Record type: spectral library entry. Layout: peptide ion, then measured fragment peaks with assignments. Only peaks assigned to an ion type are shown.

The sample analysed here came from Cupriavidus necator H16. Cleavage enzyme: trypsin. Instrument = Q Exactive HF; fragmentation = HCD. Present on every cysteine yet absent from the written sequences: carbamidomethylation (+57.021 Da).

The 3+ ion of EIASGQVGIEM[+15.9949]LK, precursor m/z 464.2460
(101.071 : 165) imm(Q), (102.055 : 216) a(1)+, (129.102 : 136) y(1)-H2O+, (130.086 : 88) y(1)-NH3+, (147.113 : 118) y(1)+
(215.139 : 339) a(2)+, (225.124 : 115) b(2)-H2O+, (243.134 : 109) b(2)+, (260.197 : 98) y(2)+, (273.119 : 221) int SGQ
(296.160 : 211) b(3)-H2O+, (344.157 : 180) int ASGQ, (383.193 : 179) b(4)-H2O+, (407.232 : 142) y(3)+, (440.213 : 74) b(5)-H2O+
(472.277 : 180) y(4)-CH4SO+, (518.265 : 123) y(4)-H2O+, (536.275 : 520) y(4)+, (568.272 : 82) b(6)-H2O+, (585.363 : 104) y(5)-CH4SO+
(586.283 : 163) b(6)+, (642.383 : 570) y(6)-CH4SO+, (649.361 : 195) y(5)+, (706.381 : 1000) y(6)+, (741.449 : 119) y(7)-CH4SO+
(805.449 : 237) y(7)+
Chance of being right: 99%

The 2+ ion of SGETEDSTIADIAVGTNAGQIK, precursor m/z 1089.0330
(213.087 : 48) int ET-H2O, (231.098 : 66) int ET, (260.197 : 62) y(2)+, (274.103 : 95) b(3)+, (288.119 : 28) int GET
(346.124 : 97) int TED, (357.140 : 72) b(4)-H2O+, (375.151 : 91) b(4)+, (433.156 : 31) int TEDS, (445.277 : 163) y(4)+
(486.183 : 108) b(5)-H2O+, (504.194 : 102) b(5)+, (516.314 : 111) y(5)+, (601.210 : 108) b(6)-H2O+, (619.221 : 208) b(6)+
(630.357 : 141) y(6)+, (688.241 : 62) b(7)-H2O+, (706.253 : 75) b(7)+, (731.405 : 123) y(7)+, (771.400 : 37) y(8)-NH3+
(788.426 : 913) y(8)+, (789.292 : 224) b(8)-H2O+, (807.301 : 98) b(8)+, (887.495 : 441) y(9)+, (902.373 : 208) b(9)-H2O+
(920.384 : 86) b(9)+, (941.510 : 31) y(10)-NH3+, (958.532 : 796) y(10)+, (973.412 : 72) b(10)-H2O+, (991.421 : 53) b(10)+
(1071.618 : 268) y(11)+, (1106.448 : 124) b(11)+, (1186.643 : 474) y(12)+, (1201.521 : 56) b(12)-H2O+, (1219.536 : 46) b(12)+
(1239.672 : 39) y(13)-H2O+, (1240.668 : 45) y(13)-H2O+ iso1, (1257.681 : 1000) y(13)+, (1272.558 : 38) b(13)-H2O+, (1290.570 : 35) b(13)+
(1370.765 : 327) y(14)+, (1471.812 : 197) y(15)+, (1558.844 : 148) y(16)+, (1673.873 : 138) y(17)+, (1802.918 : 39) y(18)+
Chance of being right: 99%

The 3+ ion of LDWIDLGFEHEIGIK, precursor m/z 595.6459
(129.102 : 105) y(1)-H2O+, (130.086 : 142) y(1)-NH3+, (143.118 : 200) int LG-CO, (147.113 : 228) y(1)+, (159.092 : 1000) imm(W)
(171.113 : 188) int LG, (201.124 : 571) a(2)+, (229.118 : 494) b(2)+, (272.176 : 400) int WI-CO, (274.119 : 170) int DW-CO
(286.139 : 90) int DLG, (300.172 : 77) int WI, (302.113 : 326) int DW, (317.218 : 154) y(3)+, (318.181 : 97) int LGF
(415.198 : 248) b(3)+, (430.302 : 112) y(4)+, (515.272 : 237) y(9)++, (530.225 : 74) int DWID, (571.814 : 240) y(10)++
(629.327 : 429) y(11)++, (685.869 : 257) y(12)++, (696.405 : 195) y(6)+, (770.403 : 80) y(13)-NH3++, (778.910 : 94) y(13)++
(825.446 : 183) y(7)+, (836.423 : 81) y(14)++, (836.925 : 92) y(14)++ iso1, (972.514 : 110) y(8)+, (1029.537 : 467) y(9)+
(1142.621 : 132) y(10)+, (1257.647 : 364) y(11)+
Chance of being right: 99%

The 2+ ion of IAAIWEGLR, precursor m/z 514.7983
(84.045 : 54) imm(E-H2O), (86.097 : 1000) imm(L/I), (102.055 : 26) imm(E), (115.087 : 21) int AA-CO, (143.082 : 17) int AA
(143.118 : 30) int GL-CO, (157.134 : 424) a(2)+, (158.093 : 14) y(1)-NH3+, (159.092 : 43) imm(W), (171.113 : 14) int GL
(175.119 : 81) y(1)+, (185.129 : 497) b(2)+, (187.072 : 12) int EG, (256.166 : 317) b(3)+, (300.155 : 14) int EGL
(300.171 : 11) int IW, (316.129 : 14) int WE, (322.164 : 23) y(5)-NH3++, (330.677 : 19) y(5)++, (345.225 : 100) y(3)+
(387.219 : 14) y(6)++, (474.267 : 102) y(4)+, (643.320 : 16) y(5)-NH3+, (660.346 : 400) y(5)+, (773.431 : 127) y(6)+
(844.468 : 292) y(7)+, (915.504 : 132) y(8)+
Chance of being right: 99%

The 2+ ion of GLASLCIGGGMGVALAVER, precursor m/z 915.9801
(133.043 : 35) imm(C(cam)), (143.118 : 60) a(2)+, (171.113 : 94) b(2)+, (175.119 : 109) y(1)+, (242.150 : 62) b(3)+
(246.127 : 48) int LC-CO, (274.122 : 51) int LC, (311.172 : 89) b(4)-H2O+, (329.182 : 102) b(4)+, (331.143 : 36) int CIG
(361.154 : 46) int SLC, (403.230 : 71) y(3)+, (414.270 : 50) a(5)+, (424.255 : 100) b(5)-H2O+, (442.266 : 56) b(5)+
(474.268 : 102) y(4)+, (574.302 : 30) a(6)+, (584.286 : 61) b(6)-H2O+, (587.350 : 68) y(5)+, (602.297 : 42) b(6)+
(658.389 : 136) y(6)+, (814.478 : 166) y(8)+, (945.515 : 68) y(9)+, (1002.541 : 108) y(10)+, (1059.561 : 236) y(11)+
(1116.583 : 1000) y(12)+, (1229.668 : 348) y(13)+, (1389.699 : 414) y(14)+, (1502.784 : 63) y(15)+, (1589.817 : 33) y(16)+
Chance of being right: 99%

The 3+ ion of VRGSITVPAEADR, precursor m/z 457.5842
(102.055 : 17) imm(E), (112.087 : 34) imm(R-NH3), (120.081 : 38) b(2)-NH3++, (141.102 : 169) int PA-CO, (158.093 : 15) y(1)-NH3+
(169.097 : 159) int PA, (173.092 : 35) int AE-CO, (173.129 : 37) int SI-CO, (175.119 : 271) y(1)+, (201.087 : 14) int AE
(201.124 : 11) int SI, (239.150 : 15) b(2)-NH3+, (256.177 : 34) b(2)+, (273.119 : 15) y(2)-NH3+, (298.140 : 72) int PAE
(298.680 : 16) b(6)-H2O++, (307.685 : 20) b(6)++, (329.661 : 921) y(6)++, (361.183 : 144) y(3)+, (369.175 : 13) int PAEA
(400.230 : 18) b(4)+, (472.213 : 16) y(4)-H2O+, (484.205 : 16) int PAEAD, (485.323 : 23) a(5)+, (490.226 : 302) y(4)+
(513.315 : 95) b(5)+, (561.263 : 530) y(5)+, (586.367 : 83) a(6)+, (596.352 : 450) b(6)-H2O+, (614.362 : 463) b(6)+
(640.309 : 15) y(6)-H2O+, (641.289 : 12) y(6)-NH3+, (658.315 : 1000) y(6)+, (685.436 : 435) a(7)+, (713.431 : 356) b(7)+
Chance of being right: 99%